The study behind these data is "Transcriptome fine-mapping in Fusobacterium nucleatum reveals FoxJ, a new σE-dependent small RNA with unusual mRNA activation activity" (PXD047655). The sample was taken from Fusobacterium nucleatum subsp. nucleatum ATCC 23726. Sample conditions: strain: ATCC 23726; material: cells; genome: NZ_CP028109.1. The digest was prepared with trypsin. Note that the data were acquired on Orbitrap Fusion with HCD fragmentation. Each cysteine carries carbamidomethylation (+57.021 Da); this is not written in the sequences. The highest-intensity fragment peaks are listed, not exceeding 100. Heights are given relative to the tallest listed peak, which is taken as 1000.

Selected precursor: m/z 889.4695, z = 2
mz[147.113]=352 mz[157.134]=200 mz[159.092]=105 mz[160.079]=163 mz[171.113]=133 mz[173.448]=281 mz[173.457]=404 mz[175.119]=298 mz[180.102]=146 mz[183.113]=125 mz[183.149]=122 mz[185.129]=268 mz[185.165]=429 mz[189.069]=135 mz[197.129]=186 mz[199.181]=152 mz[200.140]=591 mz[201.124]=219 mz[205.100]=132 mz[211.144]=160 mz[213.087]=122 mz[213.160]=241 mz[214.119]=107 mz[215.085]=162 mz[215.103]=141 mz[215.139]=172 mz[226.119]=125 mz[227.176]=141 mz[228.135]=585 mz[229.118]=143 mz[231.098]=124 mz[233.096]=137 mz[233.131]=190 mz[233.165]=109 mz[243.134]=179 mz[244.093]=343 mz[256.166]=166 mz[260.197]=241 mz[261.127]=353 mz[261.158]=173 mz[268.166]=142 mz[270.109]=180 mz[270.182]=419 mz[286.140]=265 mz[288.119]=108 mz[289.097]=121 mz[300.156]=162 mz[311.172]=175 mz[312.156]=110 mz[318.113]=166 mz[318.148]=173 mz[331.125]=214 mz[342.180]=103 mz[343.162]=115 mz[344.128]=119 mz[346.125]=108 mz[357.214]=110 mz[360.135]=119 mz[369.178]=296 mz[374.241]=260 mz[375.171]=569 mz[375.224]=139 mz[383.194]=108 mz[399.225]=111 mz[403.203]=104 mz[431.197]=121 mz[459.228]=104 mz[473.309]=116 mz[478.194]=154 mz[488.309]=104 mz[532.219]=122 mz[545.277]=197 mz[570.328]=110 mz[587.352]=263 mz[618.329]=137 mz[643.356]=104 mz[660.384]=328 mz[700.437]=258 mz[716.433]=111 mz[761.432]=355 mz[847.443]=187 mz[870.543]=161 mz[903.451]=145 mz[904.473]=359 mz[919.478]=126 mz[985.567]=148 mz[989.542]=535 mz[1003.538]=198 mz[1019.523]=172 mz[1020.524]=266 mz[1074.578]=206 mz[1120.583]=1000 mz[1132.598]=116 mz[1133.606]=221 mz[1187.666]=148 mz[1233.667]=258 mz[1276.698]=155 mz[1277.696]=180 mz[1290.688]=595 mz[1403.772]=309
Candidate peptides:
1. NIM[Oxidation]LGIMVETPAVAFR | 99%
Modifications: oxidation on M3
Calculated mass: 1776.9266 Da
Explained intensity: 29%
Bonds covered: 9 of 15
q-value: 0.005
Source protein: Phosphoenolpyruvate-protein phosphotransferase (ptsP, D5RFR8)
Organism: Fusobacterium nucleatum
Neutral mass: 1776.924 Da
Order not shown by the fragments: N1-I2, V8-E9, P11-F15
Peaks accounted for:
* 175.12 = y1
* 200.14 = a2
* 228.14 = b2
* 268.17 = PAV internal
* 311.17 = b3-CH4SO
* 318.15 = M[Oxidation]LG internal
* 375.17 = b3
* 545.28 = b5
* 643.36 = y6-NH3
* 660.38 = y6
* 761.43 = y7
* 989.54 = y9
* 1120.58 = y10
* 1233.67 = y11
* 1290.69 = y12
* 1403.77 = y13
Likely co-fragmented peptide: VIGMELITACQAIDLK, charge 2, m/z 887.97; its peaks: y1 147.11, b2 213.16, y2 260.20, b3 270.18, y3 375.22, y4 488.31, y9 1019.52, y10 1132.60